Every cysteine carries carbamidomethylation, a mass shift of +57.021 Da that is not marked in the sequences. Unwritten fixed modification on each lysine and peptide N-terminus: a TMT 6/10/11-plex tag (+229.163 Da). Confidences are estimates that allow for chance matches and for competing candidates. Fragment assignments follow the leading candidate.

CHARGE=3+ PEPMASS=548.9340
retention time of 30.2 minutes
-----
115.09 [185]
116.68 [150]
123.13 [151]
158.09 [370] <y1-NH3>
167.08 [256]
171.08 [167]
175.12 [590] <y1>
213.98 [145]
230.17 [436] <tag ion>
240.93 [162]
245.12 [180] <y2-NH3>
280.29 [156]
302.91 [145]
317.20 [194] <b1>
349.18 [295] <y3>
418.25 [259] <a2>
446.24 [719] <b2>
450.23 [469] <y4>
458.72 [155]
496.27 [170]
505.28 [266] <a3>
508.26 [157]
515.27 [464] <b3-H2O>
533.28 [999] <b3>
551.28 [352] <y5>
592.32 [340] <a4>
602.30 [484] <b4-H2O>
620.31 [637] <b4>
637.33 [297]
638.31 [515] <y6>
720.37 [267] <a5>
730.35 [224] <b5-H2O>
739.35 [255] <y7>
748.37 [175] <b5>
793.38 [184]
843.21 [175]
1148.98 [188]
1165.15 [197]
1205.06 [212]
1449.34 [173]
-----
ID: SESSQTGTSTTSSR 0.99
Modified residues: only the fixed ones
Mass error: +0.0 ppm
Explained intensity: 71%
Bond coverage: 11 of 13
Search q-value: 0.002
Protein match: Eukaryotic translation initiation factor 4B (EIF4B, P23588)
Protein's organism: Homo sapiens
Specificity: one end was not made by the enzyme

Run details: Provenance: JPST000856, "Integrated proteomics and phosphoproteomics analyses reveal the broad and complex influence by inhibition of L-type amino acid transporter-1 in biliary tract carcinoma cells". The sample analysed here came from Homo sapiens. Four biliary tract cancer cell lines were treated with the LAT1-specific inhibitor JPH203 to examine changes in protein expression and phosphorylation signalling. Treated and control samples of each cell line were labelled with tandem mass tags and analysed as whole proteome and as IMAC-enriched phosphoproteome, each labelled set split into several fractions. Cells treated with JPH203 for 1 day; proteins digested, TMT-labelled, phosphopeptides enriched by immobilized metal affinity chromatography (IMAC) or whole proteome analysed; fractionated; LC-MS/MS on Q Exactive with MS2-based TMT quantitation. Experimental condition: strain: KKU-213; material: biliary tract cancer cells; extract: whole proteome. The digestion used trypsin. What were the spectra measured on? Q Exactive.